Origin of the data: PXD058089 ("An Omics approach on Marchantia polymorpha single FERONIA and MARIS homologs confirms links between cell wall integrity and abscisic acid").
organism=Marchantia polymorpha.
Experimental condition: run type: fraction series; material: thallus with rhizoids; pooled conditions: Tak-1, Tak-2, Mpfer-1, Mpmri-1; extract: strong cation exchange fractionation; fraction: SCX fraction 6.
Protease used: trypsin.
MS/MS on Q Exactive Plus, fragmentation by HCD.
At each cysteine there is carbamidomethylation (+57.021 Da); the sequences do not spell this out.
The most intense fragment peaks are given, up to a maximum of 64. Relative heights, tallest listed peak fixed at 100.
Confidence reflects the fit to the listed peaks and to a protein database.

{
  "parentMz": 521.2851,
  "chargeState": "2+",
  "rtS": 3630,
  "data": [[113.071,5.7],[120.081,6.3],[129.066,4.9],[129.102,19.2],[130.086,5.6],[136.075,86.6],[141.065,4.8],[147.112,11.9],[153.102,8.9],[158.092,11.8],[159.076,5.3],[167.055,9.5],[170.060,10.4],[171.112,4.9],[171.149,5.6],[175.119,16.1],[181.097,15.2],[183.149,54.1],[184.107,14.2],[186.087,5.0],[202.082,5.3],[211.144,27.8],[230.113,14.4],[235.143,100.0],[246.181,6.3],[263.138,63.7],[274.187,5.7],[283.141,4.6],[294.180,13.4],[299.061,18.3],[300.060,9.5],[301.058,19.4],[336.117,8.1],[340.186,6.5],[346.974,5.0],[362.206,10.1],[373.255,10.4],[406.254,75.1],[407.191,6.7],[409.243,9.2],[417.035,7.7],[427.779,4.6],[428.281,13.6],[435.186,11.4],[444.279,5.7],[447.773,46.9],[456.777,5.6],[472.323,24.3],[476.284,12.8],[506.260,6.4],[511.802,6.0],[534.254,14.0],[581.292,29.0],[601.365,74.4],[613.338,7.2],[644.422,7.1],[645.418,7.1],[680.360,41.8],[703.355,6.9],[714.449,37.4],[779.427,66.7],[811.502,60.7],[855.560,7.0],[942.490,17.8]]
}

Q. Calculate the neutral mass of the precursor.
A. It comes to 1040.556 Da, via (m/z − 1.00728) × 2.

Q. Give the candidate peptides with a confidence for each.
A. VYVVGDYVK - 0.99

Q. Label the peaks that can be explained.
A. 129.102 -> y1-H2O, 130.086 -> y1-NH3, 136.075 -> Y immonium, 147.112 -> y1, 235.143 -> a2, 246.181 -> y2, 263.138 -> b2, 336.117 -> internal GDY, 362.206 -> b3, 409.243 -> y3, 435.186 -> internal VGDY, 506.260 -> y4-H2O, 581.292 -> y5, 680.360 -> y6, 779.427 -> y7, 942.490 -> y8

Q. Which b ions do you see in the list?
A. b2 and b3.